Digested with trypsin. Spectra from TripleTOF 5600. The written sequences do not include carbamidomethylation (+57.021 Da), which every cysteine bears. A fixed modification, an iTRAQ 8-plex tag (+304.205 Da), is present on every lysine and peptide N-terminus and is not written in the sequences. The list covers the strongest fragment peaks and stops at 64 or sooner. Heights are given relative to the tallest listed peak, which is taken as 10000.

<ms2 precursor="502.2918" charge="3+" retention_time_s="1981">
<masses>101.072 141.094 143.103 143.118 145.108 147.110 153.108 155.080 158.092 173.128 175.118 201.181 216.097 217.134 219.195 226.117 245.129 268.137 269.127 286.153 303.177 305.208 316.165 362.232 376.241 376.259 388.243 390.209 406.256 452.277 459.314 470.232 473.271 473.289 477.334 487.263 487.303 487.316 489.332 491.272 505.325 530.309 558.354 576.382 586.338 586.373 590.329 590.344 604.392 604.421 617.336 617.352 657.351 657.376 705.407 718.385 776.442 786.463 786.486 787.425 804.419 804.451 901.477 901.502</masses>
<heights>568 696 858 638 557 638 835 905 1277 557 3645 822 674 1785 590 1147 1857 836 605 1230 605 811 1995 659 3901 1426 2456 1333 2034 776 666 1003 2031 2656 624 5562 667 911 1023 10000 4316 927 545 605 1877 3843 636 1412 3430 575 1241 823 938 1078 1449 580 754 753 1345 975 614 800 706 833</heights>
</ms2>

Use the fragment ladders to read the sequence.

The neutral mass calculated from the precursor m/z 502.2918 and charge 3+ is 1503.854 Da.

y ladder from the C-terminus, baseline water + proton = 19.018:
y1 175.118: +156.100 = R
y? 390.209: +215.091 = maybe N + T, or Q + S; order not shown
y? 487.263: +97.054 = P
y? 586.338: +99.075 = V
y? 657.376: +71.038 = A
y? 804.451: +147.075 = F
From the final y ion to the full peptide (MH+): 700.41 = a gap of unknown composition

b ladder as read from the N-terminus, with a proton (1.007) as the base:
b1 406.256: +405.249 = T with the terminal +304.21
b2 505.325: +99.069 = V
b3 604.392: +99.067 = V

Joining the ladders at b 604.392 and y 804.451: 97.03 = P

So far the sequence reads TVVPFAVP<gap 215.091>R, with masses in place of the unread parts.

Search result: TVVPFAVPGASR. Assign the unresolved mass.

The gap of 215.091 is GAS, calculated 215.091.
Peptide mass: 1503.872 Da (calculated).

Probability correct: 99%
Fragment matches: y1-NH3 158.09 | y1 175.12 | int. GAS 216.10 | int. PGA 226.12 | y2-NH3 245.13 | y3-NH3 316.17 | y4 390.21 | b1 406.26 | y5-NH3 470.23 | a2 477.33 | y5 487.26 | b2-H2O 487.32 | b2 505.33 | y6 586.34 | b3 604.39 | y7 657.38 | y8-NH3 787.43 | y8 804.45 | y9 901.48